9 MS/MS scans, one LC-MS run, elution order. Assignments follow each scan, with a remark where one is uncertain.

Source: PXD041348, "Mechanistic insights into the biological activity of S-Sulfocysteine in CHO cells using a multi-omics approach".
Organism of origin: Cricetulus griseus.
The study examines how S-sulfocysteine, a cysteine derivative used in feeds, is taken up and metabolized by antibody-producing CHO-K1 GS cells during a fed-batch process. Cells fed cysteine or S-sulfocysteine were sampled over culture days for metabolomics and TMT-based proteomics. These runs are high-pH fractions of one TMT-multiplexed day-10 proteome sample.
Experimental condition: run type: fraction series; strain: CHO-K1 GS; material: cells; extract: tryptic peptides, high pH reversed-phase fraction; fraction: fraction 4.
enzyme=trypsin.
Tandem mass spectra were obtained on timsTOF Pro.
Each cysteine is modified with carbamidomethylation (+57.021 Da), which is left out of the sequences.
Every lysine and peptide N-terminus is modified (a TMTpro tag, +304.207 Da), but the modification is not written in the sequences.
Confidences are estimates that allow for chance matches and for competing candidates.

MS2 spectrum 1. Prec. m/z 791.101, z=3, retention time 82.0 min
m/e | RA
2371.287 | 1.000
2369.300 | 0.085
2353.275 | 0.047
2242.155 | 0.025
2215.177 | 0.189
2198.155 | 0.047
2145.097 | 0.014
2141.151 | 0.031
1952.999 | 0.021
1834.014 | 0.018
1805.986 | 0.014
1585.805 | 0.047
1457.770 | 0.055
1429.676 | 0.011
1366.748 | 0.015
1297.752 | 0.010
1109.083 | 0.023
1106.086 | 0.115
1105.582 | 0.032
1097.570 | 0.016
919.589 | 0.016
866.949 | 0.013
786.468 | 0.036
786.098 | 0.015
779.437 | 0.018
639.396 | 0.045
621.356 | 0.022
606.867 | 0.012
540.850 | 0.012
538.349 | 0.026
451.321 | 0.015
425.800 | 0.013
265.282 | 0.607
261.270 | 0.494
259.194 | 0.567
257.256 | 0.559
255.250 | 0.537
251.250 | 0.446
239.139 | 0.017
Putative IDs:
1) LKTECGCQFTSK, highly likely, 90%
Molecular formula: C84[13C]21H174N20[15N]6O30S2
Calculated monoisotopic mass: 2370.2857 Da
Fragment matches:
m/z 451.32: y1
m/z 538.35: y2
m/z 639.40: y3
m/z 786.47: y4
m/z 425.80: b2++
m/z 540.85: b4++
m/z 1297.75: b6
m/z 1457.77: b7
m/z 1585.81: b8
m/z 866.95: b9++
m/z 2371.29: prec

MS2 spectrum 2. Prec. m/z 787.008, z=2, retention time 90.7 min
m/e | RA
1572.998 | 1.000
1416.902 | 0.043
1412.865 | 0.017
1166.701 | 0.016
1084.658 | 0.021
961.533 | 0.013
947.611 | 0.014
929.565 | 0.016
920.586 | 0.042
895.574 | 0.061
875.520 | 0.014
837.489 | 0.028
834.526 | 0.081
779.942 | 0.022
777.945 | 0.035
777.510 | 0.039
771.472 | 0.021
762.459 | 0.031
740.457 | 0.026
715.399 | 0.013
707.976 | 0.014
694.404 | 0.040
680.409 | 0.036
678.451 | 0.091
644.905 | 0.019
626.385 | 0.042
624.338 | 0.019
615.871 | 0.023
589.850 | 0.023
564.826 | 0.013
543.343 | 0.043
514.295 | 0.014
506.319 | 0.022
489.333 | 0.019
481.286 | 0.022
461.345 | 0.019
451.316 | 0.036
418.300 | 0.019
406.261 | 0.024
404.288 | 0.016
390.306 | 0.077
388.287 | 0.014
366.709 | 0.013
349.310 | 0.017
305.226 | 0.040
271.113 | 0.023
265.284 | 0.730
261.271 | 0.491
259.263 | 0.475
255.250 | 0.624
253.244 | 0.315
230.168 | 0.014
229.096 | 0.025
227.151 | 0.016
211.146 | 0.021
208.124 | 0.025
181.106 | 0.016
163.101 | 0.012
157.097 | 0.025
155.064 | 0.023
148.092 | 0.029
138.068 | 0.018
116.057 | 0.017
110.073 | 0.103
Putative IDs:
1) LAHLGVQVK, highly likely, 90%
Molecular formula: C60[13C]14H127N15[15N]4O17
Calculated monoisotopic mass: 1572.0008 Da
Fragment matches:
m/z 451.32: y1
m/z 678.45: y3
m/z 777.51: y4
m/z 834.53: y5
m/z 947.61: y6
m/z 1084.66: y7
m/z 418.30: b1
m/z 489.33: b2
m/z 626.39: b3
m/z 895.57: b6
m/z 390.31: a1
m/z 461.35: a2
m/z 1573.00: prec
m/z 110.07: Imm-H

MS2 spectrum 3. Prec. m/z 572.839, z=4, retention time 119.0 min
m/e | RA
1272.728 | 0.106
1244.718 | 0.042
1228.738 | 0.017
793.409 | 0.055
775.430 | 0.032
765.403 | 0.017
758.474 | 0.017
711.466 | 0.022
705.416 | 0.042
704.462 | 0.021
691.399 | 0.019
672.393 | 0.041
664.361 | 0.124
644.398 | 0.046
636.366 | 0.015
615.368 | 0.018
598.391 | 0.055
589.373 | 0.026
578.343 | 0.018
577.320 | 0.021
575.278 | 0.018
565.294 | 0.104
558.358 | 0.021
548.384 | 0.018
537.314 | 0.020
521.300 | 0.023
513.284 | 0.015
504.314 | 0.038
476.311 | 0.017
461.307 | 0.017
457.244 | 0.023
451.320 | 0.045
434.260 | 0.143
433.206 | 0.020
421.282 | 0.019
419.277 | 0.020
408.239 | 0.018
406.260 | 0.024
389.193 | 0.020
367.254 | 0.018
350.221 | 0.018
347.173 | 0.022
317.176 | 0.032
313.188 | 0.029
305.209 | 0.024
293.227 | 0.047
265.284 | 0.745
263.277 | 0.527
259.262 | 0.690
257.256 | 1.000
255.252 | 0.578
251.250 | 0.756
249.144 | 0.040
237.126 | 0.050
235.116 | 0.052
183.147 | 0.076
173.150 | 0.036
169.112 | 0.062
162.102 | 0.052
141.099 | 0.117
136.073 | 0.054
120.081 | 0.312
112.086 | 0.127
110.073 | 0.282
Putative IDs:
1) EMVELPLRHPALFK, almost certain, 99%
Molecular formula: C94[13C]14H176N22[15N]4O25S
Calculated monoisotopic mass: 2287.3372 Da
Fragment matches:
m/z 451.32: y1
m/z 598.39: y2
m/z 711.47: y3
m/z 434.26: b1
m/z 565.29: b2
m/z 664.36: b3
m/z 793.41: b4
m/z 1272.73: b8
m/z 578.34: y7-NH3++
m/z 406.26: a1
m/z 636.37: a3
m/z 110.07: Imm-H
m/z 112.09: Imm-R-NH3
m/z 120.08: Imm-F

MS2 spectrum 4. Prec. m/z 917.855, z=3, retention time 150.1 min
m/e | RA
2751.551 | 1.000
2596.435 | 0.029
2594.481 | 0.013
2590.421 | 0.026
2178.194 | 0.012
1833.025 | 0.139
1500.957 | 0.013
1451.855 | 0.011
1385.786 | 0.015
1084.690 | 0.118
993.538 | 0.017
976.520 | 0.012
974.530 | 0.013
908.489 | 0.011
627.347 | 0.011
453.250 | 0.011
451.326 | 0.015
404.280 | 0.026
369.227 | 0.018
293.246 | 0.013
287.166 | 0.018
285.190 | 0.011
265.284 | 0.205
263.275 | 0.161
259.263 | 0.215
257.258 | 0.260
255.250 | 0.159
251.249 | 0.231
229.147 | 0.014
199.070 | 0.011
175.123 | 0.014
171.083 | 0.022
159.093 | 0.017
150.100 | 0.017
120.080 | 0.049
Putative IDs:
1) VVACTSAFLLWDPSKVPPR, highly likely, 90%
Molecular formula: C115[13C]14H205N27[15N]4O32S
Calculated monoisotopic mass: 2750.5439 Da
Fragment matches:
m/z 369.23: y3
m/z 1084.69: y7
m/z 1385.79: y9
m/z 2178.19: y16
m/z 404.28: b1
m/z 993.54: b7
m/z 2751.55: prec
m/z 120.08: Imm-F
m/z 159.09: Imm-W

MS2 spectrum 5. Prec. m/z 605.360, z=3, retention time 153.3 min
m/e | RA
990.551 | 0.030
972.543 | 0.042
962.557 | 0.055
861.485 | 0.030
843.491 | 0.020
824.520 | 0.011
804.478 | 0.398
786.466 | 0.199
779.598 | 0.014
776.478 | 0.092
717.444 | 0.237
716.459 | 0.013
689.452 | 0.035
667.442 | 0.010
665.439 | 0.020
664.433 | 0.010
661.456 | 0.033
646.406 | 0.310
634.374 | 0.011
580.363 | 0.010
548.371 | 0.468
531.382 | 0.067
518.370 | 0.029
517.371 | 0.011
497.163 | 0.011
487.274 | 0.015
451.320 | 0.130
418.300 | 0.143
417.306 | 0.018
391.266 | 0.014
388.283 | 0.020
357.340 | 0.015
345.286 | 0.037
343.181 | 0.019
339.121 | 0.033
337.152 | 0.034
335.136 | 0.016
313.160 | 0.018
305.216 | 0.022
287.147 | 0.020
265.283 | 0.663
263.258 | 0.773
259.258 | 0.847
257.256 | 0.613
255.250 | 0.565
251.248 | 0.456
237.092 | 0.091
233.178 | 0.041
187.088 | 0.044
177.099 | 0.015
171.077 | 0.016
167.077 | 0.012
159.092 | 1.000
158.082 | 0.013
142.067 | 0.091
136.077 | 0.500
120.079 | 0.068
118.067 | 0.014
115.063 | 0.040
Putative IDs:
1) LLDASWYLPK, almost certain, 99%
Molecular formula: C75[13C]14H138N14[15N]4O21
Calculated monoisotopic mass: 1813.0635 Da
Fragment matches:
m/z 451.32: y1
m/z 548.37: y2
m/z 661.46: y3
m/z 824.52: y4
m/z 418.30: b1
m/z 531.38: b2
m/z 646.41: b3
m/z 717.44: b4
m/z 804.48: b5
m/z 990.55: b6
m/z 786.47: b5-H2O
m/z 972.54: b6-H2O
m/z 689.45: a4
m/z 776.48: a5
m/z 962.56: a6
m/z 136.08: Imm-Y
m/z 159.09: Imm-W
m/z 305.22: cleaved tag

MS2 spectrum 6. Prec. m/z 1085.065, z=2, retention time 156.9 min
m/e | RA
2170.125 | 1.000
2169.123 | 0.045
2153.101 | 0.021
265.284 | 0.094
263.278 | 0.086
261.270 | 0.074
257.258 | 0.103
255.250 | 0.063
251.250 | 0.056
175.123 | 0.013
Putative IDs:
1) GQETSTNPIASIFAWSR, about even, 60%
2) another sequence or form, about even, 40%
Fragment matches:
m/z 2169.12: prec

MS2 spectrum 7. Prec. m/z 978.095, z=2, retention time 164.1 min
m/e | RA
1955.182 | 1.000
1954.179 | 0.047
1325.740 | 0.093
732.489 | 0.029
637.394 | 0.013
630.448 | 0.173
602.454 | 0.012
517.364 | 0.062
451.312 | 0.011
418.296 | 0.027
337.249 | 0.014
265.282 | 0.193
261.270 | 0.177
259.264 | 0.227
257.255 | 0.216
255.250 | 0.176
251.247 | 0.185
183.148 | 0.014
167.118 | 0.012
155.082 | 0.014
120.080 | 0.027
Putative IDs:
1) IVIPPFLAYGEK, highly likely, 90%
Molecular formula: C83[13C]14H153N15[15N]4O22
Calculated monoisotopic mass: 1954.1789 Da
Fragment matches:
m/z 451.31: y1
m/z 1325.74: y9
m/z 418.30: b1
m/z 517.36: b2
m/z 630.45: b3
m/z 602.45: a3
m/z 1955.18: prec
m/z 120.08: Imm-F

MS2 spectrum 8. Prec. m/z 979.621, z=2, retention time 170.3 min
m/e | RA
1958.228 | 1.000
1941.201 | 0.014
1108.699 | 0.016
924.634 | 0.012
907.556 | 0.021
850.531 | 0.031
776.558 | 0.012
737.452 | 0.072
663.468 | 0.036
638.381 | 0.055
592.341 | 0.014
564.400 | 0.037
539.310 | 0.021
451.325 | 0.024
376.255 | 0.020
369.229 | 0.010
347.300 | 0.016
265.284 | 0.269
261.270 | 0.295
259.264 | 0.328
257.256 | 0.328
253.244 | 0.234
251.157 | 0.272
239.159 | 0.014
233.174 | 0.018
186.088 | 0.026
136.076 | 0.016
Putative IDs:
1) AYVVLGQFLVLK, highly likely, 90%
Molecular formula: C83[13C]14H158N16[15N]4O21
Calculated monoisotopic mass: 1957.2262 Da
Fragment matches:
m/z 451.33: y1
m/z 564.40: y2
m/z 663.47: y3
m/z 776.56: y4
m/z 1108.70: y7
m/z 376.26: b1
m/z 539.31: b2
m/z 638.38: b3
m/z 737.45: b4
m/z 850.53: b5
m/z 907.56: b6
m/z 1958.23: prec
m/z 136.08: Imm-Y

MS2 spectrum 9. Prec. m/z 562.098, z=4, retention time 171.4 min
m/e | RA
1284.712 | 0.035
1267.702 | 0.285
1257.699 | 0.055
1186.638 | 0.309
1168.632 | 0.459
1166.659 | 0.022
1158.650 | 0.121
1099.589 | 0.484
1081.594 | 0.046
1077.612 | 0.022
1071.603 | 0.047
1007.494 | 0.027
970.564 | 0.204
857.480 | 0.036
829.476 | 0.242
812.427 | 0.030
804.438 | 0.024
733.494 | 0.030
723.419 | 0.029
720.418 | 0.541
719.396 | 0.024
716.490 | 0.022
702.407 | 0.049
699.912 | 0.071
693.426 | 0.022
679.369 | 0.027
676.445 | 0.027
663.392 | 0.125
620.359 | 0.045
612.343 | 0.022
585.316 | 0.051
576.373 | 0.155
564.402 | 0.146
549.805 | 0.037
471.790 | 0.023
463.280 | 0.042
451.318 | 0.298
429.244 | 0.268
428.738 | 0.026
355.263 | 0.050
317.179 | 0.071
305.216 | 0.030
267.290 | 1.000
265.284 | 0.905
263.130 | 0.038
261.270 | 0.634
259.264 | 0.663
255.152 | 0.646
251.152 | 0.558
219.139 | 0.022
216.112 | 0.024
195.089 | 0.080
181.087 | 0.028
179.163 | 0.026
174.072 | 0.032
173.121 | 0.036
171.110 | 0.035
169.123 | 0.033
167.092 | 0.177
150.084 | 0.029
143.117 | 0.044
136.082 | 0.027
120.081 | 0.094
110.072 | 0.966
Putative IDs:
1) SALSGHLESVILGLLK, almost certain, 99%
Molecular formula: C90[13C]14H179N21[15N]4O28
Calculated monoisotopic mass: 2244.3702 Da
Fragment matches:
m/z 451.32: y1
m/z 564.40: y2
m/z 463.28: b2
m/z 576.37: b3
m/z 663.39: b4
m/z 720.42: b5
m/z 857.48: b6
m/z 429.24: b6++
m/z 970.56: b7
m/z 1099.59: b8
m/z 1186.64: b9
m/z 702.41: b5-H2O
m/z 1081.59: b8-H2O
m/z 1168.63: b9-H2O
m/z 1267.70: b10-H2O
m/z 1071.60: a8
m/z 167.09: int GH-CO
m/z 195.09: int GH
m/z 251.15: int HL
m/z 110.07: Imm-H
m/z 305.22: cleaved tag